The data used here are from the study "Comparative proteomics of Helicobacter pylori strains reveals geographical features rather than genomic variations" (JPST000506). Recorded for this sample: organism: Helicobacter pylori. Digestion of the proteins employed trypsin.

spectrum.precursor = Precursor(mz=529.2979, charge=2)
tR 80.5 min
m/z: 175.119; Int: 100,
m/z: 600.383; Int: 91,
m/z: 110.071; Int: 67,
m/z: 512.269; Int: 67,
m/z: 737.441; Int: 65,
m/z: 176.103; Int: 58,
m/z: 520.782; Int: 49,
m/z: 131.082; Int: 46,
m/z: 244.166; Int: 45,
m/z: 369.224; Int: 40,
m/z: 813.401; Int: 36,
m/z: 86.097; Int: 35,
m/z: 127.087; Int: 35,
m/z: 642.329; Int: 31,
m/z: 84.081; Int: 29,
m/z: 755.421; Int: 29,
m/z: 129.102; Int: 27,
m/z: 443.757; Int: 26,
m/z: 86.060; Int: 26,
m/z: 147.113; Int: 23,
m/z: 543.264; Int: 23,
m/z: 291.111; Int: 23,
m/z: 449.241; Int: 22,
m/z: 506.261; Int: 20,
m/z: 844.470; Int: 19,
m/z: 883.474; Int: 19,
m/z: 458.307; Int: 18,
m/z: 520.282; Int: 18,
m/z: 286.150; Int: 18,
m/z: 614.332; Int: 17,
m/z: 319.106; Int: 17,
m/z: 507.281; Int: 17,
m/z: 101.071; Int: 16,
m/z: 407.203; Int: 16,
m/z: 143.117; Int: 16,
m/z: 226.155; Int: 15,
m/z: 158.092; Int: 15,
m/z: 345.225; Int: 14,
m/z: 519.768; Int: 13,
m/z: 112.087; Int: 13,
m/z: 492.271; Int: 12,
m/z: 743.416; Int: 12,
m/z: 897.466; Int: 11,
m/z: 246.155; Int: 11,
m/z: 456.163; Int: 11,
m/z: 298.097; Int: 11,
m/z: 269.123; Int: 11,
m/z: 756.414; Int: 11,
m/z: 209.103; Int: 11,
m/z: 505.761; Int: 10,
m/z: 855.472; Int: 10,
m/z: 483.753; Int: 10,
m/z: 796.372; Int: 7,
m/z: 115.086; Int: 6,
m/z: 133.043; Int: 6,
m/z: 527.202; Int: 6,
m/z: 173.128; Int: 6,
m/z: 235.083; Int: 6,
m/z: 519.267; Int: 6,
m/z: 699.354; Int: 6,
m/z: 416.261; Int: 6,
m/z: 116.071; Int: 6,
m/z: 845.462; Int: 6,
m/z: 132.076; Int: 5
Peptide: (+57.02)-RTNNVLQR (prob. 55%); else none of these (prob. 45%)
Observed mass: 1056.581 Da
Assignments: 175.119 -> y1; 416.261 -> y3; 743.416 -> y6; 844.470 -> y7; 543.264 -> b4; 642.329 -> b5; 755.421 -> b6; 883.474 -> b7; 158.092 -> y1-17; 286.150 -> y2-17; 614.332 -> a5; 520.782 -> p-17(2+); 86.097 -> imm L/I; 101.071 -> imm Q; 112.087 -> imm R-17